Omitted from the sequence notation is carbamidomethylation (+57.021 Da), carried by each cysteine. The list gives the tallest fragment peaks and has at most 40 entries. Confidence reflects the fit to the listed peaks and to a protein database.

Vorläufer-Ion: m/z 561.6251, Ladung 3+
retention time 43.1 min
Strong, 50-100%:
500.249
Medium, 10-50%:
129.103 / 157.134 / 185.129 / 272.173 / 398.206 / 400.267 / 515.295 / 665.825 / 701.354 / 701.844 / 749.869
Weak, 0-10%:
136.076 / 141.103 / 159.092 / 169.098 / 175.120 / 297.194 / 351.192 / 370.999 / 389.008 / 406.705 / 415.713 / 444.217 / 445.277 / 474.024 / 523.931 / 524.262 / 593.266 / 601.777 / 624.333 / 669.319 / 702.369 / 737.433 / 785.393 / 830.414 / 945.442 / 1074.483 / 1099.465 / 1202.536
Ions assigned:
175.120,y1 +R
272.173,y2 +P
400.267,y3 +K
515.295,y4 +D
351.192,y5²⁺ +W
830.414,y6 +E
415.713,y6²⁺
945.442,y7 +D
1074.483,y8 +E
1202.536,y9 +Q
601.777,y9²⁺
665.825,y10²⁺ +K
749.869,y12²⁺ +PA
500.249,y12³⁺
785.393,y13²⁺ +A
523.931,y13³⁺
185.129,b2 +LA
406.705,y6-H2O²⁺
593.266,y9-NH3²⁺
157.134,a2
141.103,internal-AP-CO
169.098,internal-AP
297.194,internal-PAK
669.319,internal-PAKQED
159.092,W immonium
524.262,y13³⁺ 13C
Best candidate: LAPAKQEDEWDKPR
ID confidence: near certain, 99%
Alternatives: none found
Chemical formula: C74H115N21O24; Matched intensity: 75%; From protein: Prolyl 4-hydroxylase subunit alpha-1 (P4HA1, P13674); Location: 323-336; Residues whose order the peaks leave open: P3-A4

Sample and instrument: Source organism: Homo sapiens. Fragmentation mode: HCD.